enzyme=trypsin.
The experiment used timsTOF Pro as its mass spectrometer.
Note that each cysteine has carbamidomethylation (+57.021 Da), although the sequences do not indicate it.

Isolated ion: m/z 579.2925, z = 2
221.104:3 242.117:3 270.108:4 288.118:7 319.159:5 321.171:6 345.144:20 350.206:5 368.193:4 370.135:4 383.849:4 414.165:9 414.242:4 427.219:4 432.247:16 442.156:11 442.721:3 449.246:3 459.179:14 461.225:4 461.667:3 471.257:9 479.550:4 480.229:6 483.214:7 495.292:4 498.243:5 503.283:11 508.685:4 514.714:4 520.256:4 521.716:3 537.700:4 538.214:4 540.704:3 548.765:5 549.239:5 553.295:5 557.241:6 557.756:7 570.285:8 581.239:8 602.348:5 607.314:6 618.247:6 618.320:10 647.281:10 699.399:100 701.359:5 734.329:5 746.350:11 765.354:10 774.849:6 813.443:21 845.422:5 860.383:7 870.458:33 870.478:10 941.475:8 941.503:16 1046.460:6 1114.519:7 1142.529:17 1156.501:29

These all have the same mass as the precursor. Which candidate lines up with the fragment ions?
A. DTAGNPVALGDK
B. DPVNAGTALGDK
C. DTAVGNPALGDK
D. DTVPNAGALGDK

Selected: A, DTAGNPVALGDK.

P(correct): 99%
Identified fragments: 699.40 y7 | 813.44 y8 | 345.14 b4 | 941.50 y10 | 432.25 y4 | 459.18 b5 | 442.16 b5-NH3 | 503.28 y5 | 870.48 y9 | 471.26 y10^2 | 570.29 prec-H2O^2 | 288.12 b3 | 350.21 y7^2 | 602.35 y6 | 553.30 internal PVALGD | 319.16 y3 | 414.24 y4-H2O | 427.22 y9-NH3^2 | 270.11 b3-H2O | 368.19 internal GNPV